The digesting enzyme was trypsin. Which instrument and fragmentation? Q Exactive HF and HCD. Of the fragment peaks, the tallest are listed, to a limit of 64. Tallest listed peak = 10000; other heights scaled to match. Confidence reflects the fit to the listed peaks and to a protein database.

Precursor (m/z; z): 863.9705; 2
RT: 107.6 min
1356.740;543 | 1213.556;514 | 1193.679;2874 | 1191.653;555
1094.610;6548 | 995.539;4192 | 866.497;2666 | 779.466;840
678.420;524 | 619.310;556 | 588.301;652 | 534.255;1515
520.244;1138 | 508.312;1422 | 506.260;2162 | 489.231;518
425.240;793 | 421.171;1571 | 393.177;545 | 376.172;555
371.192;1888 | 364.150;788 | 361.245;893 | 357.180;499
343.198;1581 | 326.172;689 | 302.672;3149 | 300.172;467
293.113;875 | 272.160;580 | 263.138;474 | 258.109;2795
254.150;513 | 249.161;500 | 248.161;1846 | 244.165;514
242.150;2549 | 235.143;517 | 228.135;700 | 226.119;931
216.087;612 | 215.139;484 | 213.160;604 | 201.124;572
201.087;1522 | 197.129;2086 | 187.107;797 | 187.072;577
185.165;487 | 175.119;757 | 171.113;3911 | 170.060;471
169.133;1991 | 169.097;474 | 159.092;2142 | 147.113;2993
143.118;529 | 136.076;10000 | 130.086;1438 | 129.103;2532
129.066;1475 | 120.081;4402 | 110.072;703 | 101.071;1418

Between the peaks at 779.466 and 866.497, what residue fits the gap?
The gap equals 87.031 and corresponds to serine (S), which has a residue mass of 87.032.

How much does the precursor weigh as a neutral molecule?
Computed: 1725.926 Da. Method: (m/z − 1.00728) × 2.

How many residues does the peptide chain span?
Residue count: 16.

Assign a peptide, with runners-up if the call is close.
1) LGAEYVVESTGLFLTK (99%)

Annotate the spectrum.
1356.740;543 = y12 | 1213.556;514 = unknown | 1193.679;2874 = y11 | 1191.653;555 = unknown
1094.610;6548 = y10 | 995.539;4192 = y9 | 866.497;2666 = y8 | 779.466;840 = y7
678.420;524 = y6 | 619.310;556 = unknown | 588.301;652 = unknown | 534.255;1515 = b5
520.244;1138 = unknown | 508.312;1422 = y4 | 506.260;2162 = a5 | 489.231;518 = unknown
425.240;793 = y8-NH3++ | 421.171;1571 = int GAEY | 393.177;545 = unknown | 376.172;555 = unknown
371.192;1888 = b4 | 364.150;788 = int AEY | 361.245;893 = y3 | 357.180;499 = unknown
343.198;1581 = a4 | 326.172;689 = unknown | 302.672;3149 = unknown | 300.172;467 = unknown
293.113;875 = int EY | 272.160;580 = int TGL | 263.138;474 = int YV | 258.109;2795 = int GAE
254.150;513 = int TGL-H2O | 249.161;500 = unknown | 248.161;1846 = y2 | 244.165;514 = unknown
242.150;2549 = b3 | 235.143;517 = int YV-CO | 228.135;700 = unknown | 226.119;931 = unknown
216.087;612 = unknown | 215.139;484 = int LT | 213.160;604 = unknown | 201.124;572 = unknown
201.087;1522 = int AE | 197.129;2086 = int LT-H2O | 187.107;797 = unknown | 187.072;577 = unknown
185.165;487 = unknown | 175.119;757 = unknown | 171.113;3911 = b2 | 170.060;471 = unknown
169.133;1991 = unknown | 169.097;474 = unknown | 159.092;2142 = unknown | 147.113;2993 = y1
143.118;529 = a2 | 136.076;10000 = Imm-Y | 130.086;1438 = y1-NH3 | 129.103;2532 = y1-H2O
129.066;1475 = int GA | 120.081;4402 = Imm-F | 110.072;703 = unknown | 101.071;1418 = int GA-CO

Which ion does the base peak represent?
For m/z 136.076, the assignment is Imm-Y: the immonium ion of tyrosine.

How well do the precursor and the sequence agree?
The error is +4.4 ppm relative to the theoretical m/z of 863.9667.

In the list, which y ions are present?
y1, y2, y3, y4, y6, y7, y8, y9, y10, y11 and y12.